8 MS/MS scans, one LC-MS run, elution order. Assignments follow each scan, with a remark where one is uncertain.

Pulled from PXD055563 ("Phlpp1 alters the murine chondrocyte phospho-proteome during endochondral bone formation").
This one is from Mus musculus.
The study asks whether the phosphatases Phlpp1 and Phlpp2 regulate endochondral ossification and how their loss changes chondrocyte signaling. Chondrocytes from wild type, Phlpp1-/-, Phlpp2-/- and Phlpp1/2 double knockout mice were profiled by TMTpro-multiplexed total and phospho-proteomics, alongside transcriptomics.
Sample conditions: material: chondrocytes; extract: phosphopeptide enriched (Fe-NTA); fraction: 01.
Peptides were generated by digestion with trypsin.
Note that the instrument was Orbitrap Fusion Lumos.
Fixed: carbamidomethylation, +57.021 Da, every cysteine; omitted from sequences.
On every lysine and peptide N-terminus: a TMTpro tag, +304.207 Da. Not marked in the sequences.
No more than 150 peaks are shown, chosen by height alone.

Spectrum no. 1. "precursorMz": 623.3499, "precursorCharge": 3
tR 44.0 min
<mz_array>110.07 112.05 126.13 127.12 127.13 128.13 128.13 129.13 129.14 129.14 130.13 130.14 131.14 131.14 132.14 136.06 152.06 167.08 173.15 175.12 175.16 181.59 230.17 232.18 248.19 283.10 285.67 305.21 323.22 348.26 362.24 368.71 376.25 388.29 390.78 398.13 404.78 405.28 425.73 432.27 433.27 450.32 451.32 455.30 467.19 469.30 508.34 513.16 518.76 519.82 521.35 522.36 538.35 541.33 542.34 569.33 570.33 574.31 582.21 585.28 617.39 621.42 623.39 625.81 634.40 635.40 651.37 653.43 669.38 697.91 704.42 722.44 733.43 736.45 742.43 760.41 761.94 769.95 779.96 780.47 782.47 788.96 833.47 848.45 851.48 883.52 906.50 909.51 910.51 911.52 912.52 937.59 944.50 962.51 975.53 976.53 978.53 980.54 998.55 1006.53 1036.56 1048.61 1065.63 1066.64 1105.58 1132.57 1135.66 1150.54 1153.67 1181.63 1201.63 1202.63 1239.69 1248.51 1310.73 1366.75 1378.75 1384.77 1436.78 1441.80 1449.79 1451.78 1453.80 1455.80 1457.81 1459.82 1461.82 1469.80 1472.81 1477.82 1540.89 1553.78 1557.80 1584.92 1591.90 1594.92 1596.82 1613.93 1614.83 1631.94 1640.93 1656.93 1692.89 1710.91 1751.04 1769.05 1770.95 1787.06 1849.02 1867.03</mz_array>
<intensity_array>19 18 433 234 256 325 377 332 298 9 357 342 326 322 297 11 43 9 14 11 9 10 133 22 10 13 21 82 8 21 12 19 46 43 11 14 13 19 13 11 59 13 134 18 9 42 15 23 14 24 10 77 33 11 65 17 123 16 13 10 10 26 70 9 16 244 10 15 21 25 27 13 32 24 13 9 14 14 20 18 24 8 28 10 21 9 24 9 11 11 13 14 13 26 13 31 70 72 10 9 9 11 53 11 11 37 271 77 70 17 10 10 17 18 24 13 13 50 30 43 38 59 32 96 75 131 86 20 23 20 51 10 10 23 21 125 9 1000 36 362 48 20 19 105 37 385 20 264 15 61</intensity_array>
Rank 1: AKEES[Phospho]PSK, very high
Formula: C60[13C]21H138N13[15N]6O27P; Calculated monoisotopic mass: 1867.0274 Da; Precursor neutral mass: 1867.028 Da; Order taken from the database: E4-S5
Labelled peaks: 126.13 tag reporter, 127.12 tag reporter, 127.13 tag reporter, 128.13 tag reporter, 128.13 tag reporter, 129.13 tag reporter, 129.14 tag reporter, 129.14 tag reporter, 130.13 tag reporter, 130.14 tag reporter, 131.14 tag reporter, 131.14 tag reporter, 132.14 tag reporter, 305.21 cleaved tag, 348.26 a1, 376.25 b1, 404.78 b2^2+, 451.32 y1, 469.30 b3^2+, 538.35 y2, 617.39 y3-H2O, 635.40 y3, 697.91 y7-H3PO4^2+, 704.42 y4-H3PO4, 833.47 y5-H3PO4, 937.59 b3, 962.51 y6-H3PO4, 1135.66 b5-H3PO4

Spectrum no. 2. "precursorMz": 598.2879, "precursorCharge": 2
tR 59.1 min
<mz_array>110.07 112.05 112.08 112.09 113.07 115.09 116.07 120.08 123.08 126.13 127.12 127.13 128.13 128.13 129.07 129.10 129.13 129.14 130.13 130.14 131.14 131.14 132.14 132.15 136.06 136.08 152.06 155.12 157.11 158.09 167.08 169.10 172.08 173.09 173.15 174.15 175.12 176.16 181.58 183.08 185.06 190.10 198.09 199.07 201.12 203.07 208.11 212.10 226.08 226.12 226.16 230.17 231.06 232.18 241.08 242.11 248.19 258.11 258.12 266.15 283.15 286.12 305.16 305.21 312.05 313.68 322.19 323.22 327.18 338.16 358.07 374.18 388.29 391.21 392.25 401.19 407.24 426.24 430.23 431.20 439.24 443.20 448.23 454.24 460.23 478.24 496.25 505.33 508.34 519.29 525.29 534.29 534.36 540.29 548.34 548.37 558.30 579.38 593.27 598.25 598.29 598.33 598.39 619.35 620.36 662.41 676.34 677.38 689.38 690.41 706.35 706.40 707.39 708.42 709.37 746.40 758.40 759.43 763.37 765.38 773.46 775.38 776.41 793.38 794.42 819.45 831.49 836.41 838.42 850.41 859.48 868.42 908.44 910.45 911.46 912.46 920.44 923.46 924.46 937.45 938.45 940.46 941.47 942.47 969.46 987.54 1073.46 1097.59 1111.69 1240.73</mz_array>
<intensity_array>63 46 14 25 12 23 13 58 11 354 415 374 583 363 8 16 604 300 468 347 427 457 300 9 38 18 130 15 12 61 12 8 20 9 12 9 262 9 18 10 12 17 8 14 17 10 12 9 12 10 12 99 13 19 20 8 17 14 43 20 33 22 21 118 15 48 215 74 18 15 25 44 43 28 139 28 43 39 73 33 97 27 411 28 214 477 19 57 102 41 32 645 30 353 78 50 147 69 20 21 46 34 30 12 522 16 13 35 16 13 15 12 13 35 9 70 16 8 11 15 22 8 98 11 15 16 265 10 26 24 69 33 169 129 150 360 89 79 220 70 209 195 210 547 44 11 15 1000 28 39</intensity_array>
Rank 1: SIDSS[Phospho]FR, very high
Formula: C42[13C]7H80N11[15N]2O19P; Calculated monoisotopic mass: 1194.5607 Da; Precursor neutral mass: 1194.561 Da; Order taken from the database: none
Labelled peaks: 112.09 Imm-R-NH3, 120.08 Imm-F, 126.13 tag reporter, 127.12 tag reporter, 127.13 tag reporter, 128.13 tag reporter, 128.13 tag reporter, 129.13 tag reporter, 129.14 tag reporter, 130.13 tag reporter, 130.14 tag reporter, 131.14 tag reporter, 131.14 tag reporter, 132.14 tag reporter, 132.15 tag reporter, 157.11 y1-H2O, 158.09 y1-NH3, 175.12 y1, 305.16 y2-NH3, 305.21 cleaved tag, 322.19 y2, 391.21 y3-H3PO4, 392.25 b1, 478.24 y4-H3PO4, 505.33 b2, 593.27 y5-H3PO4, 598.29 p^2+, 620.36 b3, 689.38 b4-H2O, 706.35 y6-H3PO4, 707.39 b4, 776.41 b5-H3PO4

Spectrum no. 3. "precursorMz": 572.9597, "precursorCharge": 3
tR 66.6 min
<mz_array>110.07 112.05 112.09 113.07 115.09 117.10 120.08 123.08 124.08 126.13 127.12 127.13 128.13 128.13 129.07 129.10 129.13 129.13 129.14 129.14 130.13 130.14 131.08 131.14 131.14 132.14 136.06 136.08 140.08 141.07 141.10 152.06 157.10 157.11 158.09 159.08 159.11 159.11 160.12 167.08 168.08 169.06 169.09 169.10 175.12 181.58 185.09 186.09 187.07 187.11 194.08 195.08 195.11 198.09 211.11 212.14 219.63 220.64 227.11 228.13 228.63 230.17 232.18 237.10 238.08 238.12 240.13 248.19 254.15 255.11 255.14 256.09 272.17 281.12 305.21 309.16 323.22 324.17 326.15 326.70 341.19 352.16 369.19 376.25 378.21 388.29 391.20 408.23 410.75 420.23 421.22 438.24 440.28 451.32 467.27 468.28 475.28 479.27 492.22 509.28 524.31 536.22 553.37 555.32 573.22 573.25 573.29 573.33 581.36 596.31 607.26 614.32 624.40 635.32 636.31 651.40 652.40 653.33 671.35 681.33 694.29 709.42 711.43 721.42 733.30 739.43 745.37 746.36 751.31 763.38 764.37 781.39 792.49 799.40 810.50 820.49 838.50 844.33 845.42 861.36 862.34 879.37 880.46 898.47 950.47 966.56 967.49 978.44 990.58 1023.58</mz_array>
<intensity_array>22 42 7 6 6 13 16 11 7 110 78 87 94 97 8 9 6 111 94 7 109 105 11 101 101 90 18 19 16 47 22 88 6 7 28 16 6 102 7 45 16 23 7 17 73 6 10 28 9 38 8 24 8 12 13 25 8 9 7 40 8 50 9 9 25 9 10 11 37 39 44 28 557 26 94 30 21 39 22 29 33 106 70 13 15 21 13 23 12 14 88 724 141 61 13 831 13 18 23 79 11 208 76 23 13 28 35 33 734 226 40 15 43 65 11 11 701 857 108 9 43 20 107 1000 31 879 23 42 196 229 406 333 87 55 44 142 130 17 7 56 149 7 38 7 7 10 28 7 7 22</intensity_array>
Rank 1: YIASVQGSAPS[Phospho]PR, very high
Formula: C66[13C]7H119N18[15N]2O25P; Calculated monoisotopic mass: 1715.8568 Da; Precursor neutral mass: 1715.857 Da; Order taken from the database: P10-S11
Labelled peaks: 112.09 Imm-R-NH3, 126.13 tag reporter, 127.12 tag reporter, 127.13 tag reporter, 128.13 tag reporter, 128.13 tag reporter, 129.13 tag reporter, 129.13 tag reporter, 129.14 tag reporter, 129.14 tag reporter, 130.13 tag reporter, 130.14 tag reporter, 131.08 internal-AS-CO, 131.14 tag reporter, 131.14 tag reporter, 132.14 tag reporter, 136.08 Imm-Y, 141.07 internal-AS-H2O, 141.10 internal-AP-CO, 157.11 y1-H2O, 158.09 y1-NH3, 159.08 internal-AS, 159.11 internal-SV-CO, 160.12 internal-SV-CO isotope, 169.10 internal-AP, 175.12 y1, 186.09 internal-QG, 187.11 internal-SV, 219.63 y4-H3PO4^2+, 228.13 internal-VQ, 255.14 y2-NH3, 272.17 y2, 305.21 cleaved tag, 341.19 y3-H3PO4, 391.20 y8-H3PO4^2+, 438.24 y4-H3PO4, 440.28 a1, 468.28 b1, 509.28 y5-H3PO4, 536.22 y4, 553.37 a2, 581.36 b2, 596.31 y6-H3PO4, 607.26 y5, 624.40 a3, 652.40 b3, 653.33 y7-H3PO4, 694.29 y6, 711.43 a4, 721.42 b4-H2O, 733.30 y7-H2O, 739.43 b4, 751.31 y7, 781.39 y8-H3PO4, 810.50 a5, 820.49 b5-H2O, 838.50 b5, 861.36 y8-H2O, 862.34 y8-NH3, 879.37 y8, 880.46 y9-H3PO4, 966.56 b6, 967.49 y10-H3PO4, 978.44 y9, 1023.58 b7

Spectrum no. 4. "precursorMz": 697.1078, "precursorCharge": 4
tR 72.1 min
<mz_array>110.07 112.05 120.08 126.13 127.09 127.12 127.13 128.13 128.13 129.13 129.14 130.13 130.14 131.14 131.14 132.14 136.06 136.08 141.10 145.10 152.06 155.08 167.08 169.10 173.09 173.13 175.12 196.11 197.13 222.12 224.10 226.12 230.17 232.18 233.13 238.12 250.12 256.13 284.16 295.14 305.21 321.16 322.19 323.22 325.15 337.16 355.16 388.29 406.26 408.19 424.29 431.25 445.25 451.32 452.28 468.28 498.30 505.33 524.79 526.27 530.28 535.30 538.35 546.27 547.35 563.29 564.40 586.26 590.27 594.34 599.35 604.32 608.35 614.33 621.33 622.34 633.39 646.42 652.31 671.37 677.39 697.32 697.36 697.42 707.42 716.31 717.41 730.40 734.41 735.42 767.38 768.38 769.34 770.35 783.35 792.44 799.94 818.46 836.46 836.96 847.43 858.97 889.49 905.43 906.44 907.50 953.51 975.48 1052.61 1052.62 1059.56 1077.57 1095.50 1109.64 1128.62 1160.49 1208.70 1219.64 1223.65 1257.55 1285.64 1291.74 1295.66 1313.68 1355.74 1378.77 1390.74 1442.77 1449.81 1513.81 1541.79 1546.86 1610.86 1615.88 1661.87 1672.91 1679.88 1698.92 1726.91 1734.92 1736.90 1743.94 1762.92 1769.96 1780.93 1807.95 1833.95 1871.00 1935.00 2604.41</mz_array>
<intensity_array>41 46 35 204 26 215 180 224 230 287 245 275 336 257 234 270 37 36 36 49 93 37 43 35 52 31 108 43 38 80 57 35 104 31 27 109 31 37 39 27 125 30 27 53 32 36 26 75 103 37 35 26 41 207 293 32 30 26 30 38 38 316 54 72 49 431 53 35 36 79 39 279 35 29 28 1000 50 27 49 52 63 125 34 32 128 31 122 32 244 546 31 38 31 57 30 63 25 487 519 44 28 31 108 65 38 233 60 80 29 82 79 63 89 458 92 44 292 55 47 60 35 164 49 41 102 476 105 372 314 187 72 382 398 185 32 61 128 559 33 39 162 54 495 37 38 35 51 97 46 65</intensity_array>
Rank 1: TESITATS[Phospho]PASM[Oxidation]VGGKPGSFR, very high
Formula: C104[13C]14H196N27[15N]4O41PS; Calculated monoisotopic mass: 2784.4014 Da; Precursor neutral mass: 2784.402 Da; Order taken from the database: T7-S8, P17-S19
Labelled peaks: 120.08 Imm-F, 126.13 tag reporter, 127.09 internal-PG-CO, 127.12 tag reporter, 127.13 tag reporter, 128.13 tag reporter, 128.13 tag reporter, 129.13 tag reporter, 129.14 tag reporter, 130.13 tag reporter, 130.14 tag reporter, 131.14 tag reporter, 131.14 tag reporter, 132.14 tag reporter, 141.10 internal-PA-CO, 145.10 internal-TA-CO, 155.08 internal-PG, 169.10 internal-PA, 173.09 internal-TA, 175.12 y1, 196.11 y3-H2O^2+, 238.12 internal-PAS-H2O, 256.13 internal-PAS, 305.21 cleaved tag, 322.19 y2, 406.26 b1, 498.30 y6^2+, 535.30 b2, 546.27 y5-NH3, 547.35 internal-GGK, 563.29 y5, 594.34 a3, 604.32 b3-H2O, 622.34 b3, 646.42 internal-VGGK, 707.42 a4, 717.41 b4-H2O, 735.42 b4, 818.46 b5-H2O, 836.46 b5, 889.49 b6-H2O, 907.50 b6, 975.48 y16^2+, 1052.62 y7, 1077.57 b8-H3PO4, 1109.64 y8, 1208.70 y9, 1291.74 y10-CH4SO, 1355.74 y10, 1378.77 y11-CH4SO, 1442.77 y11, 1449.81 y12-CH4SO, 1513.81 y12, 1546.86 y13-CH4SO, 1610.86 y13, 1679.88 y14-H3PO4, 1780.93 y15-H3PO4

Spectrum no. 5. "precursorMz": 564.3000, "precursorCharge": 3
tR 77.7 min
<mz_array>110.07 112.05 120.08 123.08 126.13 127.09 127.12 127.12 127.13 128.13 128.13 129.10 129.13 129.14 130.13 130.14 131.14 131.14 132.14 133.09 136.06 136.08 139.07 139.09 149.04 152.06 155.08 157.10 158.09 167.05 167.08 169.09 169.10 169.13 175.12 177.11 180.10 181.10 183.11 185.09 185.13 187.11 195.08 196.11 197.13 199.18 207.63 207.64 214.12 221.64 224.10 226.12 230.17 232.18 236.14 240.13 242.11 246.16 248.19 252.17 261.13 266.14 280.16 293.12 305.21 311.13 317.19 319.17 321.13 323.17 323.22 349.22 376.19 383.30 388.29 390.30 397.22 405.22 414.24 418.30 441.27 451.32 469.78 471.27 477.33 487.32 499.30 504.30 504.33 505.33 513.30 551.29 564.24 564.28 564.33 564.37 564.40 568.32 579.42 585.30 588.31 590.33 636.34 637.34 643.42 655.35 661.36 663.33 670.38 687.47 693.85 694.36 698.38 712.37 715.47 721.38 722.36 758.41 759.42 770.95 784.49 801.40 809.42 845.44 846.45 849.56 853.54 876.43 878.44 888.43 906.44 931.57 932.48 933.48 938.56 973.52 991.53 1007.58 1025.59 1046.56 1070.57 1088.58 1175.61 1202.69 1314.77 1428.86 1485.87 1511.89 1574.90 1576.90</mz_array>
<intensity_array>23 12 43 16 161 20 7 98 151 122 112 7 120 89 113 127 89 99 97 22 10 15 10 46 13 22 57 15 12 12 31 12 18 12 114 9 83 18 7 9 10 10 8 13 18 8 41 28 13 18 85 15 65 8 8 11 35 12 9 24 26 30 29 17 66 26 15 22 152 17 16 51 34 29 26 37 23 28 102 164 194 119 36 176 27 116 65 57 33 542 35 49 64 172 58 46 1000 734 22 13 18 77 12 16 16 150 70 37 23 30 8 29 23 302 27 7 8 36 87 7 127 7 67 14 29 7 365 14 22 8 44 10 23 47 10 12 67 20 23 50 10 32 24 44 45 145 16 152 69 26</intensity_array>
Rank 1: LSPLS[Phospho]PGSPGPAAR, very high
Formula: C65[13C]7H121N18[15N]2O24P; Calculated monoisotopic mass: 1689.8776 Da; Precursor neutral mass: 1689.878 Da; Order taken from the database: P3-L4
Labelled peaks: 126.13 tag reporter, 127.09 internal-PG-CO, 127.12 tag reporter, 127.12 tag reporter, 127.13 tag reporter, 128.13 tag reporter, 128.13 tag reporter, 129.13 tag reporter, 129.14 tag reporter, 130.13 tag reporter, 130.14 tag reporter, 131.14 tag reporter, 131.14 tag reporter, 132.14 tag reporter, 155.08 internal-PG, 157.10 internal-SP-CO, 158.09 y1-NH3, 167.08 internal-SP-H2O, 169.10 internal-PA, 175.12 y1, 185.09 internal-SP, 207.63 y4^2+, 224.10 internal-PGS-H2O, 226.12 internal-GPA, 236.14 y5^2+, 240.13 internal-PAA, 242.11 internal-PGS, 246.16 y2, 305.21 cleaved tag, 317.19 y3, 319.17 y7-H2O^2+, 323.17 internal-PGPA, 390.30 a1, 397.22 y4-NH3, 405.22 y9^2+, 414.24 y4, 418.30 b1, 471.27 y5, 477.33 a2, 487.32 b2-H2O, 505.33 b2, 551.29 y6-NH3, 568.32 y6, 588.31 y13-H3PO4^2+, 637.34 y7-H2O, 655.35 y7, 687.47 a4, 694.36 y8-H2O, 712.37 y8, 715.47 b4, 784.49 b5-H3PO4, 809.42 y9, 878.44 y10-H3PO4, 938.56 b7-H3PO4, 991.53 y11-H3PO4, 1025.59 b8-H3PO4, 1088.58 y12-H3PO4, 1175.61 y13-H3PO4

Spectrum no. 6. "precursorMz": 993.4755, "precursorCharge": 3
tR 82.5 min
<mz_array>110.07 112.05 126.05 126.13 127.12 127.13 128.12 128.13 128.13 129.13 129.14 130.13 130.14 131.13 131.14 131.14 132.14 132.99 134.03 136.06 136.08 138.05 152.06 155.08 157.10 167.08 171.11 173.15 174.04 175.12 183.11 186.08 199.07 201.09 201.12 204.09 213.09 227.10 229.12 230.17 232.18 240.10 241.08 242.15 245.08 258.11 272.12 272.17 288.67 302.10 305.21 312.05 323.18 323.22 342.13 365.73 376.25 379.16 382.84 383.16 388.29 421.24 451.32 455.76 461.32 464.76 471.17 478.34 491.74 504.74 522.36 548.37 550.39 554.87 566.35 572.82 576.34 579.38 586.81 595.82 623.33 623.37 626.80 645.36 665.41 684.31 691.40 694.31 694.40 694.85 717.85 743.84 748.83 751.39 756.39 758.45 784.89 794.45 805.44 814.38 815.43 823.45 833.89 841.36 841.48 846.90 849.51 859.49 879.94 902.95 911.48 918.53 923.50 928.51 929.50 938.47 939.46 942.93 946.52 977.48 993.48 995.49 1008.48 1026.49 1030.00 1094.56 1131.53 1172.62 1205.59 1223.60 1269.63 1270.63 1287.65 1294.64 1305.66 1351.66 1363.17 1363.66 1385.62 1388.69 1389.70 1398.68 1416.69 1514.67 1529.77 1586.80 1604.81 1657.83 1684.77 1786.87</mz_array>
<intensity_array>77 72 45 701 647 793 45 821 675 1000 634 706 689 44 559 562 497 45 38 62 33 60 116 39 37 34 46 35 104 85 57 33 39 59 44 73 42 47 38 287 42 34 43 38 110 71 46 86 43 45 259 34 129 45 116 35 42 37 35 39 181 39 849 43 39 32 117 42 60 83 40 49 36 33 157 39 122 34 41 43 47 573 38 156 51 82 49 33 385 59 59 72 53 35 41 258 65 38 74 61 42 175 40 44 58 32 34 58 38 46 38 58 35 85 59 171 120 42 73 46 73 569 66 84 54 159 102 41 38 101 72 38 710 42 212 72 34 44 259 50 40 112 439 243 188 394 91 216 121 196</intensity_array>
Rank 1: RDS[Phospho]LTSPEDELGAEVGDEAGDK, high / RDSLTS[Phospho]PEDELGAEVGDEAGDK, very low
Localization is not certain.
Formula: C108[13C]14H199N28[15N]4O51P; Calculated monoisotopic mass: 2977.4051 Da; Precursor neutral mass: 2977.405 Da; Order taken from the database: S3-D9
Labelled peaks under the best match: 126.13 tag reporter, 127.12 tag reporter, 127.13 tag reporter, 128.12 tag reporter, 128.13 tag reporter, 128.13 tag reporter, 129.13 tag reporter, 129.14 tag reporter, 130.13 tag reporter, 130.14 tag reporter, 131.13 tag reporter, 131.14 tag reporter, 131.14 tag reporter, 132.14 tag reporter, 157.10 internal-VG, 171.11 internal-LG, 201.09 internal-AE, 201.12 internal-EV-CO, 227.10 internal-PE, 229.12 internal-EV, 240.10 internal-GAE-H2O, 242.15 internal-LGA, 245.08 internal-ED, 258.11 internal-GAE, 272.12 internal-VGD, 288.67 b2^2+, 302.10 internal-GDE, 305.21 cleaved tag, 323.18 b3-H3PO4^2+, 342.13 internal-PED, 451.32 y1, 461.32 b1, 471.17 internal-PEDE, 566.35 y2, 576.34 b2, 586.81 b8-H3PO4^2+, 623.37 y3, 626.80 b8-H2O^2+, 645.36 b3-H3PO4, 684.31 b9-H2O^2+, 694.40 y4, 748.83 b10-H2O^2+, 758.45 b4-H3PO4, 805.44 y5-H2O, 814.38 b11^2+, 823.45 y5, 833.89 b12-H2O^2+, 859.49 b5-H3PO4, 938.47 y6, 939.46 y6 isotope, 942.93 b14^2+, 946.52 b6-H3PO4, 977.48 y7-H2O, 993.48 p^3+, 995.49 y7, 1026.49 b6-H2O, 1094.56 y8, 1172.62 b8-H3PO4, 1205.59 y9-H2O, 1223.60 y9, 1287.65 b9-H3PO4, 1294.64 y10, 1351.66 y11, 1385.62 b9, 1416.69 b10-H3PO4, 1514.67 b10, 1529.77 b11-H3PO4, 1586.80 b12-H3PO4, 1657.83 b13-H3PO4, 1684.77 b12, 1786.87 b14-H3PO4

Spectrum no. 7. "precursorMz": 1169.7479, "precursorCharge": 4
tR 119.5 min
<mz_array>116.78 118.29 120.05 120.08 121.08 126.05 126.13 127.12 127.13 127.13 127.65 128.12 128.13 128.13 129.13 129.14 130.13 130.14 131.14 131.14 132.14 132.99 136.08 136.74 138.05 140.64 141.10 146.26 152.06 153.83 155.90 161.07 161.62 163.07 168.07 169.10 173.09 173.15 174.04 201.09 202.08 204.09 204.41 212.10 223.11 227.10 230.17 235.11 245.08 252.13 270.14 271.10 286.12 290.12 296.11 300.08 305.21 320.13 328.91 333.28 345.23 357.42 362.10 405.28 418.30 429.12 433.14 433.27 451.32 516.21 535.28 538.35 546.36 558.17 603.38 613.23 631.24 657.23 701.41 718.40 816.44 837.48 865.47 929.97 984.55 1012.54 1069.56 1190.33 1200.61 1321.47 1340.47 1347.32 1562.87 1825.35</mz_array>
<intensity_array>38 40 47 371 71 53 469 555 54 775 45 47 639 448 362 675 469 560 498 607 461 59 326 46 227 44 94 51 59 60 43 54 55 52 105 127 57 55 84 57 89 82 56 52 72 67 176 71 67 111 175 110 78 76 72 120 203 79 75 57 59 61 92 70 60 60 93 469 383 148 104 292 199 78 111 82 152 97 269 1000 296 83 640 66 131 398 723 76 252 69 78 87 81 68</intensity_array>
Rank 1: QLGDFFGMS[Phospho]NSYAECYPATMDDMAVDSDEEVDYSK, very low / QLGDFFGMSNS[Phospho]YAECYPATMDDMAVDSDEEVDYSK, very low / QLGDFFGMSNSYAECYPATMDDMAVDS[Phospho]DEEVDYSK, very low / QLGDFFGMSNSY[Phospho]AECYPATMDDMAVDSDEEVDYSK, very low
Localization is not certain.
Precursor neutral mass: 4674.962 Da
Labelled peaks under the best match: 120.08 Imm-F, 121.08 Imm-F isotope, 126.13 tag reporter, 127.12 tag reporter, 127.13 tag reporter, 127.13 tag reporter, 128.12 tag reporter, 128.13 tag reporter, 128.13 tag reporter, 129.13 tag reporter, 129.14 tag reporter, 130.13 tag reporter, 130.14 tag reporter, 131.14 tag reporter, 131.14 tag reporter, 132.14 tag reporter, 136.08 Imm-Y, 141.10 internal-PA-CO, 169.10 internal-PA, 173.09 internal-AT, 201.09 internal-AE, 202.08 internal-NS, 235.11 internal-YA, 245.08 internal-DE, 252.13 internal-PAT-H2O, 270.14 internal-PAT, 305.21 cleaved tag, 320.13 internal-GDF, 362.10 internal-MDD, 405.28 a1, 433.14 internal-DDMA, 433.27 b1, 451.32 y1, 516.21 internal-PATMD, 538.35 y2, 546.36 b2, 603.38 b3, 631.24 internal-PATMDD, 701.41 y3, 718.40 b4, 816.44 y4, 837.48 a5, 865.47 b5, 984.55 a6, 1012.54 b6, 1069.56 b7, 1200.61 b8

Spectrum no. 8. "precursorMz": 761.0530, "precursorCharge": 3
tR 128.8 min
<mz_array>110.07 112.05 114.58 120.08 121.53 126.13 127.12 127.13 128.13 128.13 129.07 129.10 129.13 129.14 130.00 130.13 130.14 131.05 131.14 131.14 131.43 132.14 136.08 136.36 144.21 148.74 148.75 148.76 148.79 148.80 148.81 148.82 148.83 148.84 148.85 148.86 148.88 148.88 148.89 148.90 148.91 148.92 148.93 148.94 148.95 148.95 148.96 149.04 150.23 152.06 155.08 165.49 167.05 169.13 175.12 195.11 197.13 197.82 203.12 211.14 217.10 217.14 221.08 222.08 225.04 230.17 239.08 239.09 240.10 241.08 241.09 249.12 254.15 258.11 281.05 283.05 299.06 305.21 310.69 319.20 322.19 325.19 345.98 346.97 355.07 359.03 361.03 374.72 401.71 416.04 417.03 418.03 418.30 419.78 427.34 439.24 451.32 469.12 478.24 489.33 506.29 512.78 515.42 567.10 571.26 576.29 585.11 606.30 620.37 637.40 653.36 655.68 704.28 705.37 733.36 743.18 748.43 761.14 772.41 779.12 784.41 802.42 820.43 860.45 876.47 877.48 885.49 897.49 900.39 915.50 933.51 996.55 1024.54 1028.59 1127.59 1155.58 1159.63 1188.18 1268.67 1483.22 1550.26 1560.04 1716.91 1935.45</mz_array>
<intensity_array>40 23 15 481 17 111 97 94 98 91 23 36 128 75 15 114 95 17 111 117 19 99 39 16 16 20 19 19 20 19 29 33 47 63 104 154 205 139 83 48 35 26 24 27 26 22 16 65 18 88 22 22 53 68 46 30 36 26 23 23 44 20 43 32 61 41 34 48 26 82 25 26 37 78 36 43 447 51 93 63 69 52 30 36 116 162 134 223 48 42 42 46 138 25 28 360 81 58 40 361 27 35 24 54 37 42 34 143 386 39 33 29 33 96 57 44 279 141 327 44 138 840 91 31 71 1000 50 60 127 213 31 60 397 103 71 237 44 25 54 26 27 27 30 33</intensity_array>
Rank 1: LAMQEFMILPVGAS[Phospho]SFR, low / LAMQEFMILPVGASS[Phospho]FR, low
Localization is not certain.
Precursor neutral mass: 2280.137 Da
Labelled peaks under the best match: 120.08 Imm-F, 126.13 tag reporter, 127.12 tag reporter, 127.13 tag reporter, 128.13 tag reporter, 128.13 tag reporter, 129.07 internal-GA, 129.13 tag reporter, 129.14 tag reporter, 130.13 tag reporter, 130.14 tag reporter, 131.14 tag reporter, 131.14 tag reporter, 132.14 tag reporter, 169.13 internal-PV-CO, 175.12 y1, 197.13 internal-PV, 211.14 internal-LP, 240.10 internal-QE-H2O, 254.15 internal-PVG, 258.11 internal-QE, 305.21 cleaved tag, 322.19 y2, 325.19 internal-PVGA, 401.71 y8-H3PO4^2+, 418.30 b1, 478.24 y4-H3PO4, 489.33 b2, 606.30 y6-H3PO4, 620.37 b3, 704.28 y6, 705.37 y7-H3PO4, 748.43 b4, 802.42 y8-H3PO4, 860.45 b5-NH3, 877.48 b5, 900.39 y8, 915.50 y9-H3PO4, 996.55 a6, 1024.54 b6, 1028.59 y10-H3PO4, 1127.59 a7, 1155.58 b7, 1159.63 y11-H3PO4, 1268.67 b8